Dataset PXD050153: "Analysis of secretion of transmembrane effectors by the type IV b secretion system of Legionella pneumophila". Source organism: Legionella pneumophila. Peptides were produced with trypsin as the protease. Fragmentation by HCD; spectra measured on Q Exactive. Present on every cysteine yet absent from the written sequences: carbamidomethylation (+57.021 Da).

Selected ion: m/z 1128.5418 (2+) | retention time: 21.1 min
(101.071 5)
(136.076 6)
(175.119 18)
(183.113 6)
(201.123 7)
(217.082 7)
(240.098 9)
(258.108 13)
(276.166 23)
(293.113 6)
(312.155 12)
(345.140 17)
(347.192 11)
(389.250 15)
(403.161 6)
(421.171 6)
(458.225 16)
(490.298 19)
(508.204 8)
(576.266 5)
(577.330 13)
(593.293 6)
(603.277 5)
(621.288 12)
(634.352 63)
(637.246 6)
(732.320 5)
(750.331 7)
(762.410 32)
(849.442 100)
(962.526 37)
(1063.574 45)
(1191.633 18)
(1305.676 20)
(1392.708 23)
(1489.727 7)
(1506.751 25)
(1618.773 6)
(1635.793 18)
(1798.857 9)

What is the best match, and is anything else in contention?
1. LSEQYENSNQTLSQGSTLTR (99%)

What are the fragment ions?
849.442,y(8)
634.352,y(6)
1063.574,y(10)
962.526,y(9)
762.410,y(7)
1506.751,y(14)
1392.708,y(13)
276.166,y(2)
1305.676,y(12)
490.298,y(4)
175.119,y(1)
1191.633,y(11)
1635.793,y(15)
345.140,internal-SEQ
458.225,b(4)
389.250,y(3)
577.330,y(5)
258.108,internal-EQ
312.155,b(3)-H2O
621.288,b(5)
240.098,internal-EQ-H2O
1798.857,y(16)
508.204,internal-SEQY
217.082,internal-SE
750.331,b(6)
201.123,b(2)
1489.727,y(14)-NH3
403.161,internal-EQY-H2O
593.293,a(5)
293.113,internal-YE
421.171,internal-EQY
136.076,imm. Y
1618.773,y(15)-NH3
183.113,b(2)-H2O
603.277,b(5)-H2O
732.320,b(6)-H2O
101.071,imm. Q

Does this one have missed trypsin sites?
There are none.

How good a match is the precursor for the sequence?
The expected m/z is 1128.5406, making the error +1.1 ppm.

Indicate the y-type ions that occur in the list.
y1, y2, y3, y4, y5, y6, y7, y8, y9, y10, y11, y12, y13, y14, y15 and y16.